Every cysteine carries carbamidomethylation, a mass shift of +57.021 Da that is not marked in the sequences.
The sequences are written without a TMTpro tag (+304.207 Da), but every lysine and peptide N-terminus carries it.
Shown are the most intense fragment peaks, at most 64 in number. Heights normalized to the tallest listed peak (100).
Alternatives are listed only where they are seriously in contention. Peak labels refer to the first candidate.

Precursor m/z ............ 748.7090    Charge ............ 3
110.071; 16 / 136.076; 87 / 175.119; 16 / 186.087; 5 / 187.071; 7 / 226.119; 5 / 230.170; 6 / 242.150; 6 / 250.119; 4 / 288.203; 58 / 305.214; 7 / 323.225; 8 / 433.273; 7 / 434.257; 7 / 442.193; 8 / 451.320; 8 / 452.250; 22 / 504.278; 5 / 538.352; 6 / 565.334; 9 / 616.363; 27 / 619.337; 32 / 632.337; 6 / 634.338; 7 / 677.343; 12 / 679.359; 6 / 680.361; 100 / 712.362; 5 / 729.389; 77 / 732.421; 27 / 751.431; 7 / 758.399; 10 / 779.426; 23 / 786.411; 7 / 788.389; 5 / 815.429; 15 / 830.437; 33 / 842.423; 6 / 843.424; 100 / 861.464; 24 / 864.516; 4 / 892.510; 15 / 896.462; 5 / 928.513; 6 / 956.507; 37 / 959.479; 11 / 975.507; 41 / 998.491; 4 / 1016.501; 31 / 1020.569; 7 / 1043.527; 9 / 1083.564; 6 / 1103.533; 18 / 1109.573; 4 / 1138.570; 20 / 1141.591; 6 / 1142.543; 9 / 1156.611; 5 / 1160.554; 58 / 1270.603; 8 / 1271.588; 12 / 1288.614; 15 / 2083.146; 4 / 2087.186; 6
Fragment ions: 136.08 Y immonium, 175.12 y1, 186.09 internal QG, 187.07 internal GE, 226.12 internal PQ, 242.15 internal LQ, 288.20 y2, 305.21 cleaved tag, 442.19 internal PQTD, 452.25 b1, 504.28 y4, 565.33 b2, 616.36 b3-CH4SO, 632.34 y5, 680.36 b3, 712.36 y6-NH3, 729.39 y6, 779.43 b4-CH4SO, 815.43 a4, 830.44 y7, 843.42 b4, 892.51 b5-CH4SO, 928.51 a5, 956.51 b5, 959.48 y8, 998.49 y9-H2O, 1016.50 y9, 1020.57 b6-CH4SO, 1103.53 y10, 1141.59 b7, 1142.54 y11-H2O, 1160.55 y11, 1270.60 y12-H2O, 1271.59 y12-NH3, 1288.61 y12
Call: M[Oxidation]LDYLQGSGETPQTDIR [0.99]
Modified residues: oxidation on M1 | Monoisotopic mass: 2243.1065 Da | Cleavages seen: 15 of 16 | Precursor neutral mass: 2243.105 Da | Order not fixed by the main ion series: T14-D15

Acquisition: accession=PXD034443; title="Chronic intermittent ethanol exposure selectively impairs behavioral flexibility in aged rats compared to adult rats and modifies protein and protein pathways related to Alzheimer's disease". Species: Rattus norvegicus. Experimental condition: material: hippocampus; time: young adult (8 weeks old at start); tmt mix: ethanol gavage and water gavage rats; fraction: 17. Protein cleavage by trypsin. Instrument for these spectra: Q Exactive HF.